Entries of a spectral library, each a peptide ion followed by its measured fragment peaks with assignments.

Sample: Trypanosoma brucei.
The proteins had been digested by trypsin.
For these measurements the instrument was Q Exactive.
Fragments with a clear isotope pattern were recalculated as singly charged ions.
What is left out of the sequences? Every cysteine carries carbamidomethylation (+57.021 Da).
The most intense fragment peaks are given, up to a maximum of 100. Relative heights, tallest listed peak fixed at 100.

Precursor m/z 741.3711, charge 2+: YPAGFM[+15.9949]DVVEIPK
101.071 6
102.056 6 imm. E
110.072 4
120.081 10 imm. F
129.103 19 y1-H2O
130.087 9 y1-NH3
136.076 30 imm. Y
141.102 4
147.113 21 y1
159.077 3
159.092 2
169.097 6
169.134 7
171.113 8
171.149 5
175.119 6
181.097 4
187.072 2
197.129 4
199.108 7
199.145 2
200.139 5
201.124 4
213.088 2
215.140 2
216.098 2
226.120 4 int(PAG)
226.155 8 y2-H2O
228.134 7
229.118 5
233.128 8 a2
240.134 4
244.166 48 y2
258.144 9
261.124 9 b2
271.128 4
276.155 11
280.167 2
299.062 6
311.172 4
332.162 3 b3
338.207 2
356.193 3
357.249 5 y3
359.029 4
386.156 18
389.240 4
391.198 13
413.205 7
457.193 14
488.311 5
518.303 4
543.291 13
556.260 7
591.315 3
603.337 3
608.274 4
628.862 3
629.356 3
635.253 2 int(PAGFM[+15.9949]D)
656.361 5
662.346 2
709.313 8
709.874 3
731.440 3
734.321 3
755.396 5
769.456 5
775.432 2
808.391 9
833.388 4 b8-CH4SO
846.460 13
868.498 9
869.386 2 a8
897.378 4 b8
907.456 19
945.519 12
962.420 6
987.512 13
993.516 6
996.453 3 b9
997.522 4
1006.519 4
1033.521 3
1044.548 2
1046.579 8
1047.563 4
1056.564 2
1075.525 3
1086.582 7 y10-CH4SO
1092.590 6
1125.474 5 b10
1125.615 7
1143.627 100
1150.576 2 y10
1157.632 3
1221.618 5 y11
1318.674 16 y12
1462.817 4
1480.829 46
Estimated confidence: secure, 99%

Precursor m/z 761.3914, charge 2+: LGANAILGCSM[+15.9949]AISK
102.055 16
110.072 8
120.081 6
129.066 2 int(GA)
129.103 21 y1-H2O
130.087 11 y1-NH3
133.043 2 imm. C(cam)
136.076 20
143.118 3 a2
147.113 13 y1
157.134 4 int(AI-CO)
158.092 2 int(AN-CO)
166.061 5
169.134 4
171.113 17 b2
173.093 5
175.119 3
185.128 5 int(AI)
186.087 16 int(AN)
187.144 6
190.053 4
197.128 7
207.125 2
212.103 2
215.103 3
215.139 4
234.145 23 y2
235.120 14
237.124 2
242.151 10 b3
243.109 12 int(GAN)
243.132 2
247.108 21
257.125 9 int(ANA)
262.140 10
265.119 20
275.103 12
286.141 13
299.172 12 int(NAI)
311.172 11
314.146 33 int(GANA)
325.186 9
339.166 14 b4-NH3
347.229 6 y3
356.194 13 b4
382.209 48
399.236 9 a5
404.145 7
409.213 9
410.205 43 b5-NH3
418.267 6 y4
424.255 4
427.231 43 b5
495.293 36
512.322 9 a6
522.305 3 b6-H2O
523.290 21 b6-NH3
540.317 16 b6
554.241 2
558.219 2
565.306 2 y5
572.249 7
588.336 2 y6-CH4SO
608.259 4
608.378 5
630.174 4
633.299 2
634.511 7
636.248 8
636.362 3
651.300 5
652.337 8 y6
685.332 3
700.323 3
721.333 2
729.850 2
748.364 3 y7-CH4SO
749.322 4
750.246 2
805.388 43 y8-CH4SO
812.363 9 y7
869.385 80 y8
879.295 3
918.475 49 y9-CH4SO
982.471 100 y9
1008.339 3
1019.443 7
1031.562 12 y10-CH4SO
1032.545 5
1053.476 4
1090.483 15
1095.555 28 y10
1102.589 2 y11-CH4SO
1124.510 3
1138.500 6
1166.584 10 y11
1223.464 2
1227.546 14
1237.527 5
1324.602 27
Estimated confidence: secure, 99%

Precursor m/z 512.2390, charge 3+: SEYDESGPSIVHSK
101.072 4
102.056 18 imm. E
104.054 8
110.072 27 imm. H
116.071 4
119.049 4
120.081 13
126.055 28
127.087 7 int(GP-CO)
129.103 32 y1-H2O
130.087 8 y1-NH3
136.076 96 imm. Y
144.066 6
146.064 9
147.113 15 y1
153.066 3
154.050 34
155.082 5 int(GP)
157.097 4 int(PS-CO)
157.134 6
159.077 5
167.082 4 int(PS-H2O)
169.097 3
171.077 30
172.061 4
173.129 8 int(SI-CO)
174.059 9
175.119 11
181.061 5
185.092 6 int(PS)
185.165 3
187.108 4
189.087 100 a2
199.072 9 b2-H2O
201.124 4 int(SI)
207.113 4
216.134 3 y2-H2O
217.082 72 b2
225.099 10 int(HS)
233.093 10
234.145 20 y2
237.135 10 int(VH)
245.077 19 int(DE)
247.108 5
251.103 21 int(YD-CO)
265.119 4
272.172 3
279.098 39 int(YD)
289.086 7
314.099 4 int(DES-H2O)
324.168 3 int(VHS)
332.108 5 int(DES)
353.194 10 y3-H2O
371.127 3
371.205 49 y3
375.226 3
390.130 3 int(EYD-H2O)
402.235 4
408.142 10 int(EYD)
437.253 3 int(SIVH)
452.264 5 y4-H2O
470.274 33 y4
495.173 5 b4
496.254 5
534.306 3 int(PSIVH)
547.246 5
560.283 4
578.306 6
581.286 7
583.360 12 y5
591.327 5
621.292 7
662.267 3
665.347 11
670.391 32 y6
678.363 4
693.236 4 b6-H2O
718.348 5
728.358 9
736.390 4
749.441 4
767.443 60 y7
806.457 4 y8-H2O
809.340 6
815.392 4
824.466 44 y8
851.408 10
893.479 4
893.489 4 y9-H2O
911.499 40 y9
924.368 3
1004.515 7
1022.524 6 y10-H2O
1022.532 15
1040.540 6 y10
1151.542 6
1155.560 8 y11
1192.661 6
1309.610 6
1318.633 6 y12
Estimated confidence: secure, 99%

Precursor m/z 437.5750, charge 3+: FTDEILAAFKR
102.055 2 imm. E
103.055 3
112.087 2 imm. R-NH3
120.081 100 imm. F
126.128 5
129.103 8
136.076 2
147.113 2
158.093 3 y1-NH3
159.091 3
171.077 3
173.129 3
175.119 17 y1
176.107 22
177.101 7
181.062 2
183.149 3
186.092 1
189.087 2 int(TD-CO)
197.165 3
199.072 1 int(TD-H2O)
199.181 4
201.124 2
205.097 3
211.144 10
215.139 3
217.082 16 int(TD)
221.129 13 a2
245.077 17 int(DE)
249.123 4 b2
261.163 2 y4(2+)
262.148 2
284.139 2
296.683 2 y5(2+)
303.215 3 y2
346.125 12 int(TDE)
353.223 3 y6(2+)
358.161 8 int(DEI)
431.215 2
446.263 1
450.283 8 y3
459.211 4 int(TDEI)
469.257 3
493.192 3 b4
521.321 21 y4
537.225 2
551.257 12
575.317 3
592.357 46 y5
598.299 2
664.344 3
669.335 10
674.378 3
705.441 45 y6
721.362 2
818.528 13 y7
929.555 3 y8-H2O
947.570 5 y8
1062.590 5 y9
1163.648 5 y10
1209.510 3
Estimated confidence: secure, 99%